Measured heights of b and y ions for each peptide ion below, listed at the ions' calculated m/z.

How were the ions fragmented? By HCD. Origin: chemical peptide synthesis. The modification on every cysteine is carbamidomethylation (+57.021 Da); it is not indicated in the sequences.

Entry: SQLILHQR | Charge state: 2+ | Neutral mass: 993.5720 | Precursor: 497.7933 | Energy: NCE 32
mz[175.119]=43 <y1>;
mz[216.098]=100 <b2>;
mz[303.178]=21 <y2>;
mz[329.182]=44 <b3>;
mz[390.248]=8 <y6++>;
mz[440.236]=46 <y3>;
mz[553.320]=83 <y4>;
mz[666.405]=79 <y5>;
mz[779.489]=83 <y6>

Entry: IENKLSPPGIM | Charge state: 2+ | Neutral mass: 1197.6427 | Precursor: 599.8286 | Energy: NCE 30
mz[150.058]=40 <y1>;
mz[243.134]=22 <b2>;
mz[263.142]=11 <y2>;
mz[320.164]=1 <y3>;
mz[357.177]=5 <b3>;
mz[391.724]=5 <b7++>;
mz[417.217]=20 <y4>;
mz[440.250]=12 <b8++>;
mz[468.761]=15 <b9++>;
mz[485.272]=8 <b4>;
mz[514.269]=100 <y5>;
mz[525.303]=5 <b10++>;
mz[598.356]=10 <b5>;
mz[601.301]=8 <y6>;
mz[685.388]=39 <b6>;
mz[782.441]=6 <b7>;
mz[842.480]=2 <y8>;
mz[936.515]=56 <b9>;
mz[956.523]=15 <y9>;
mz[1049.599]=15 <b10>;
mz[1085.566]=6 <y10>

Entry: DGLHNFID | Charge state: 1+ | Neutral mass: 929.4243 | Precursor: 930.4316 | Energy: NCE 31
mz[286.140]=4 <b3>;
mz[423.199]=86 <b4>;
mz[537.242]=100 <b5>;
mz[645.299]=32 <y5>;
mz[684.310]=99 <b6>;
mz[797.394]=34 <b7>;
mz[815.405]=6 <y7>

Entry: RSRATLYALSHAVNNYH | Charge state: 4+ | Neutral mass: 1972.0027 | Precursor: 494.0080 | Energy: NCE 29
mz[156.077]=52 <y1>;
mz[319.140]=10 <y2>;
mz[419.567]=45 <b11+++>;
mz[427.699]=10 <y7++>;
mz[433.183]=3 <y3>;
mz[443.246]=34 <b12+++>;
mz[460.259]=21 <b8++>;
mz[476.269]=14 <b13+++>;
mz[514.283]=28 <b14+++>;
mz[516.801]=28 <b9++>;
mz[547.226]=17 <y4>;
mz[552.297]=52 <b15+++>;
mz[560.317]=100 <b10++>;
mz[606.652]=21 <b16+++>;
mz[628.847]=17 <b11++>;
mz[644.807]=3 <y11++>;
mz[646.294]=21 <y5>;
mz[664.365]=10 <b12++>;
mz[713.899]=7 <b13++>;
mz[717.331]=24 <y6>;
mz[827.942]=7 <b15++>

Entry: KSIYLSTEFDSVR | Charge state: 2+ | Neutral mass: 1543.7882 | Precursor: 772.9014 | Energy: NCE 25
mz[175.119]=12 <y1>;
mz[216.134]=12 <b2>;
mz[274.187]=3 <y2>;
mz[329.218]=21 <b3>;
mz[361.219]=37 <y3>;
mz[476.246]=5 <y4>;
mz[492.282]=23 <b4>;
mz[605.366]=40 <b5>;
mz[608.796]=4 <y10++>;
mz[623.315]=18 <y5>;
mz[692.398]=11 <b6>;
mz[752.357]=18 <y6>;
mz[793.445]=6 <b7>;
mz[853.405]=29 <y7>;
mz[922.488]=5 <b8>;
mz[940.437]=100 <y8>;
mz[1053.521]=59 <y9>;
mz[1069.556]=2 <b9>;
mz[1184.583]=18 <b10>;
mz[1216.584]=61 <y10>;
mz[1329.668]=24 <y11>;
mz[1370.684]=4 <b12>;
mz[1416.701]=46 <y12>

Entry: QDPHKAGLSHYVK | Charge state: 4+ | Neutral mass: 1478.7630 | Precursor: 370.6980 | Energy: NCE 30
mz[147.113]=100 <y1>;
mz[244.093]=13 <b2>;
mz[246.181]=37 <y2>;
mz[273.655]=24 <y4++>;
mz[317.171]=25 <y5++>;
mz[373.713]=4 <y6++>;
mz[380.549]=60 <y10+++>;
mz[402.224]=35 <y7++>;
mz[409.245]=47 <y3>;
mz[412.900]=43 <y11+++>;
mz[437.743]=19 <y8++>;
mz[445.226]=16 <b12+++>;
mz[478.204]=6 <b4>;
mz[501.790]=21 <y9++>;
mz[546.303]=33 <y4>;
mz[570.320]=26 <y10++>;
mz[633.336]=56 <y5>;
mz[746.420]=4 <y6>;
mz[803.441]=20 <y7>;
mz[874.478]=25 <y8>;
mz[1002.573]=4 <y9>

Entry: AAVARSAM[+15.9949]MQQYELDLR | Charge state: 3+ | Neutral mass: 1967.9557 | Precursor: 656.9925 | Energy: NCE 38
mz[143.081]=11 <b2>;
mz[175.119]=18 <y1>;
mz[242.150]=5 <b3>;
mz[288.203]=100 <y2>;
mz[387.700]=4 <b8++>;
mz[403.230]=9 <y3>;
mz[469.288]=4 <b5>;
mz[516.314]=12 <y4>;
mz[556.320]=5 <b6>;
mz[627.357]=14 <b7>;
mz[645.357]=18 <y5>;
mz[774.393]=20 <b8>;
mz[808.420]=30 <y6>;
mz[905.433]=10 <b9>;
mz[936.479]=16 <y7>;
mz[1033.492]=5 <b10>;
mz[1064.537]=3 <y8>;
mz[1161.550]=1 <b11>;
mz[1195.578]=1 <y9>

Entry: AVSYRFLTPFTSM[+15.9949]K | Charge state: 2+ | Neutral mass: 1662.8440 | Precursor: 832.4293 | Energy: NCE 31
mz[147.113]=27 <y1>;
mz[171.113]=12 <b2>;
mz[258.145]=10 <b3>;
mz[294.148]=29 <y2>;
mz[381.180]=35 <y3>;
mz[419.235]=3 <b7++>;
mz[469.758]=2 <b8++>;
mz[482.228]=22 <y4>;
mz[518.285]=8 <b9++>;
mz[577.309]=13 <b5>;
mz[591.819]=6 <b10++>;
mz[629.296]=3 <y5>;
mz[642.343]=6 <b11++>;
mz[685.859]=2 <b12++>;
mz[703.860]=2 <y11++>;
mz[724.378]=7 <b6>;
mz[726.349]=48 <y6>;
mz[747.376]=8 <y12++>;
mz[827.397]=12 <y7>;
mz[837.462]=35 <b7>;
mz[938.509]=100 <b8>;
mz[940.481]=2 <y8>;
mz[1087.549]=4 <y9>;
mz[1182.631]=33 <b10>;
mz[1283.678]=26 <b11>;
mz[1370.710]=22 <b12>;
mz[1493.746]=3 <y12>;
mz[1517.746]=4 <b13>

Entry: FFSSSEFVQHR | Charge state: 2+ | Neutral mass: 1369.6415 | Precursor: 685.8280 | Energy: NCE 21
mz[175.119]=15 <y1>;
mz[295.144]=43 <b2>;
mz[312.178]=21 <y2>;
mz[382.176]=14 <b3>;
mz[440.236]=35 <y3>;
mz[451.728]=3 <y7++>;
mz[469.208]=3 <b4>;
mz[495.244]=16 <y8++>;
mz[538.760]=100 <y9++>;
mz[556.240]=4 <b5>;
mz[612.294]=34 <y10++>;
mz[815.416]=22 <y6>;
mz[832.351]=6 <b7>;
mz[902.448]=28 <y7>;
mz[931.420]=7 <b8>;
mz[989.480]=25 <y8>;
mz[1059.478]=7 <b9>;
mz[1076.512]=98 <y9>;
mz[1196.537]=9 <b10>;
mz[1223.580]=3 <y10>

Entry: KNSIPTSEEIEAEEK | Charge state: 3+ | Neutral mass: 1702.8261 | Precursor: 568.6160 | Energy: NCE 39
mz[147.113]=42 <y1>;
mz[276.155]=62 <y2>;
mz[321.184]=2 <b6++>;
mz[330.177]=13 <b3>;
mz[359.685]=3 <y6++>;
mz[405.198]=25 <y3>;
mz[443.261]=78 <b4>;
mz[476.235]=89 <y4>;
mz[540.314]=2 <b5>;
mz[605.278]=100 <y5>;
mz[641.362]=10 <b6>;
mz[718.362]=58 <y6>;
mz[728.394]=10 <b7>;
mz[847.404]=32 <y7>;
mz[857.436]=14 <b8>;
mz[976.447]=10 <y8>;
mz[986.479]=15 <b9>;
mz[1063.479]=12 <y9>;
mz[1164.527]=4 <y10>